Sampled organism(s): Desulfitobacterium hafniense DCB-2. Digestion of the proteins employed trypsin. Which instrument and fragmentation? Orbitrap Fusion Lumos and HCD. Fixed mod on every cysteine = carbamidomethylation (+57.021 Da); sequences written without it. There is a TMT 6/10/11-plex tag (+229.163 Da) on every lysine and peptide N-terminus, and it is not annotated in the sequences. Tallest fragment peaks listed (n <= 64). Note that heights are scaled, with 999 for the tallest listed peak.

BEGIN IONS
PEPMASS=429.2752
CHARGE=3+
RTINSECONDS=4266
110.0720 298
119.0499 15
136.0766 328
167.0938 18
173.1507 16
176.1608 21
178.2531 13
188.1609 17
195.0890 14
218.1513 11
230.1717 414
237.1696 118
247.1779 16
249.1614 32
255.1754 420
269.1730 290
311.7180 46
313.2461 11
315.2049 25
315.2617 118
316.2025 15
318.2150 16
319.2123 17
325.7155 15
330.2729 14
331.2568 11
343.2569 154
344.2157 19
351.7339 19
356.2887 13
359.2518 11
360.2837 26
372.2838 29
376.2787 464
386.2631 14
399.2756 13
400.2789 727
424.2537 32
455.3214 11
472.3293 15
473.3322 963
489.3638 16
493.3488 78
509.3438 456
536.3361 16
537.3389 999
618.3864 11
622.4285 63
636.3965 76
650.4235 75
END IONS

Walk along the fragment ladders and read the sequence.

Precursor (3+) at m/z 429.2752: neutral mass 1284.804 Da.

y series, read from the C-terminus, starting from water plus a proton (19.018):
y1 376.2787: +357.2609 = K(+229.16)
y2 473.3322: +97.0535 = P
y3 636.3965: +163.0643 = Y
Delta mass, final y ion to intact peptide (MH+): 649.41 = an unread stretch

In the b series, reading runs from the N-terminus and begins at a proton (1.007):
b1 343.2569: +342.2496 = L/I with the terminal +229.16
b2 400.2789: +57.0220 = G
b3 537.3389: +137.0600 = H
b4 650.4235: +113.0846 = L/I
Delta (MH+ - H2O - last b): 617.38 = an unread stretch

The peptide matched here is IGHLYPK; its mass is calculated as 1284.796 Da. The steps do not tell L from I, so the letters chosen there are not shown by the ladders.

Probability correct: 0.99
Annotated peaks: imm H (110.0720) | imm Y (136.0766) | internal GH-CO (167.0938) | internal GH (195.0890) | tag ion (230.1717) | y2^2 (237.1696) | b3^2 (269.1730) | a1 (315.2617) | b4^2 (325.7155) | b1 (343.2569) | y1-NH3 (359.2518) | a2 (372.2838) | y1 (376.2787) | b2 (400.2789) | y2-H2O (455.3214) | y2 (473.3322) | a3 (509.3438) | b3 (537.3389) | y3-H2O (618.3864) | a4 (622.4285) | y3 (636.3965) | b4 (650.4235)